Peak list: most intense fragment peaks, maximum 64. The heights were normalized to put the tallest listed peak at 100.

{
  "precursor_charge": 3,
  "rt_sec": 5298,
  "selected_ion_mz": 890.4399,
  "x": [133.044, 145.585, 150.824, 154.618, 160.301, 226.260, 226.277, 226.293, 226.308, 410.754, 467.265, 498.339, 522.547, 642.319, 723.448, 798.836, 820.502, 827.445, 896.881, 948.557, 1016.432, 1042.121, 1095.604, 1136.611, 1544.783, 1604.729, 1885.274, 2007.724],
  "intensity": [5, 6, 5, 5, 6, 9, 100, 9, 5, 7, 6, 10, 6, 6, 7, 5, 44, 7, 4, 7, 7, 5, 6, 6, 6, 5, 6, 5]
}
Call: LSC[Carbamidomethyl]EAPEAGTPGGSFLM[Oxidation]QPPQPILR
Confidence in the match: fairly high, 90%
Modifications: carbamidomethylation on C3 and oxidation on M17; Molecular formula: C116H185N31O37S2; Monoisotopic mass: 2668.2989 Da; Error: -0.4 ppm; Matched intensity: 33%; Bond coverage: 6 of 24; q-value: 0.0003; Species: Chlamydomonas reinhardtii; Measured neutral mass: 2668.298 Da
Peak identities:
immonium C(cam) 133.04
y(7)++ 410.75
y(4)+ 498.34
y(6)+ 723.45
y(7)+ 820.50
y(15)++ 827.45
y(8)+ 948.56
b(10)+ 1016.43
y(9)+ 1095.60

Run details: The study's record names Synechocystis sp. PCC 6803 and Chlamydomonas reinhardtii. Recorded for this sample: extract: co-immunoprecipitation eluate, in-gel trypsin digest. Cleavage enzyme: trypsin. The spectra were recorded with HCD fragmentation.